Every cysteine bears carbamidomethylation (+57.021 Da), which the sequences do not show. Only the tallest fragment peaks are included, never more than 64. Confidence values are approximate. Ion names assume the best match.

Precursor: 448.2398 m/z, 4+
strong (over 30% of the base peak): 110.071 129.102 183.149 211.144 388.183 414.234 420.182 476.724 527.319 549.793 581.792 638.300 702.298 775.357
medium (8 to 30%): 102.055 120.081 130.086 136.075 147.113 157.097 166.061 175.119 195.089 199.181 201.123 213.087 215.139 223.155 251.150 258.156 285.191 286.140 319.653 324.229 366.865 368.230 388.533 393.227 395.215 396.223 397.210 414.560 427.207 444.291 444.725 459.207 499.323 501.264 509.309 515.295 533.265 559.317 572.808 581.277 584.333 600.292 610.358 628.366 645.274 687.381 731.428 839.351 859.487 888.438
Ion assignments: 175.119 is y1 +R | 645.274 is y5 | 702.298 is y6 +G | 839.351 is y7 +H | 420.182 is y7++ | 476.724 is y8++ +L | 533.265 is y9++ +L | 581.792 is y10++ +P | 285.191 is b3 +KGV | 414.234 is b4 +E | 527.319 is b5 +L | 628.366 is b6 +T | 258.156 is y2-CH4SO | 395.215 is y3-CH4SO | 581.277 is y5-CH4SO | 638.300 is y6-CH4SO | 775.357 is y7-CH4SO | 388.183 is y7-CH4SO++ | 888.438 is y8-CH4SO | 444.725 is y8-CH4SO++ | 501.264 is y9-CH4SO++ | 549.793 is y10-CH4SO++ | 396.223 is b4-H2O | 397.210 is b4-NH3 | 509.309 is b5-H2O | 610.358 is b6-H2O | 499.323 is a5 | 286.140 is int(GVE) | 324.229 is int(PLL) | 102.055 is imm. E | 110.071 is imm. H
Matches: {"KGVELTPLLHGGEHM[Oxidation]R": "secure, 99%"}
PTMs: oxidation on M15
Calculated monoisotopic mass: 1788.9305 Da
Precursor error: -0.2 ppm
Share of listed intensity explained: 64%
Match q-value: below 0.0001
Stretches of unproven order: K1-V3, G12-M15

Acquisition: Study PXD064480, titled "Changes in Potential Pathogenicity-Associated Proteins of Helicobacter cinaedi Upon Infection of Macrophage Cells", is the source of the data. The sample is from Helicobacter cinaedi CCUG 18818 = ATCC BAA-847. Recorded for this sample: strain: ATCC BAA-847. Digestion of the proteins employed trypsin. Instrument: Q Exactive HF.